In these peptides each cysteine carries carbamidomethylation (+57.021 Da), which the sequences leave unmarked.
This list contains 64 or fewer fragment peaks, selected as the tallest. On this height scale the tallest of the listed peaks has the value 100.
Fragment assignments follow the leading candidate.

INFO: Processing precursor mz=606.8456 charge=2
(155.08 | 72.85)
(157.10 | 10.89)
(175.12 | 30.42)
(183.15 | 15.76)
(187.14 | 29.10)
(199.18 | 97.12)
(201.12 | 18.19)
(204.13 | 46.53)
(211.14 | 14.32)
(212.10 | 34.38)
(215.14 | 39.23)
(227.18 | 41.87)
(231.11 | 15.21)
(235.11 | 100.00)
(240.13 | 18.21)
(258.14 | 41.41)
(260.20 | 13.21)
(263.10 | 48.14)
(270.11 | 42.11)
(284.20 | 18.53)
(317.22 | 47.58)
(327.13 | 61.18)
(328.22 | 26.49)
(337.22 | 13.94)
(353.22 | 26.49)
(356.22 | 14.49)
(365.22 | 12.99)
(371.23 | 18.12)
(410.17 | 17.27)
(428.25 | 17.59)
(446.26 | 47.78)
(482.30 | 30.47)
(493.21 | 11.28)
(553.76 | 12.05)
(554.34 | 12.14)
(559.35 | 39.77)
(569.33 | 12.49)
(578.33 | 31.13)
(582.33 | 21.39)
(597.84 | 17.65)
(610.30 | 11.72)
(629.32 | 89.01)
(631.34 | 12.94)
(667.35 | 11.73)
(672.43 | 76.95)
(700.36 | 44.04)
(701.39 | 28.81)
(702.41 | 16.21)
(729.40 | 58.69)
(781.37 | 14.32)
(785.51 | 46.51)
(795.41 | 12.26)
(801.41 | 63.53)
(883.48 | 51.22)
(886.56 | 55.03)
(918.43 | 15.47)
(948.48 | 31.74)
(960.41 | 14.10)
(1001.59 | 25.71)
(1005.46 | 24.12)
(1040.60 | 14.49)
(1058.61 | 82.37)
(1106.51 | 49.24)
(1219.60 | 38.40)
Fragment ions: 155.08 b2 | 204.13 y2 | 212.10 b3 | 270.11 int. PGD | 317.22 y3 | 327.13 b4 | 328.22 int. TIL | 356.22 int. LIE | 410.17 b5-H2O | 428.25 y4-H2O | 446.26 y4 | 559.35 y5 | 569.33 y11-H2O(2+) | 578.33 y11(2+) | 597.84 p-H2O(2+) | 672.43 y6 | 785.51 y7 | 886.56 y8 | 1001.59 y9 | 1040.60 y10-H2O | 1058.61 y10
Likeliest peptide: GPGDTILIELGK - very strong, 99%
Modified residues: none
Elemental formula: C54H93N13O18
Precursor mass error: +0.4 ppm
Share of listed intensity explained: 39%
Bond coverage: 10 of 11
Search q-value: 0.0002
From protein: Glutamate synthase [NADPH] large chain (gltB, O67512)
Protein positions: 382-393
Protein's organism: Aquifex aeolicus
Cleavage: one end was not made by the enzyme
Residues the ladder does not order: G11-K12

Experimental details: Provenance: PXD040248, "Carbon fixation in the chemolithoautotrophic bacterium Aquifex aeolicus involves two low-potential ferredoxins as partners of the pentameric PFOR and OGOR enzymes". Origin (species): Aquifex aeolicus. Conditions of this sample: strain: VF5; material: cells; medium: SME mineral medium with thiosulfate under H2/CO2; time: late exponential phase; extract: total protein extract (5% SDS), S-Trap digestion. Digest: trypsin. Fragmentation: HCD; instrument: Q Exactive.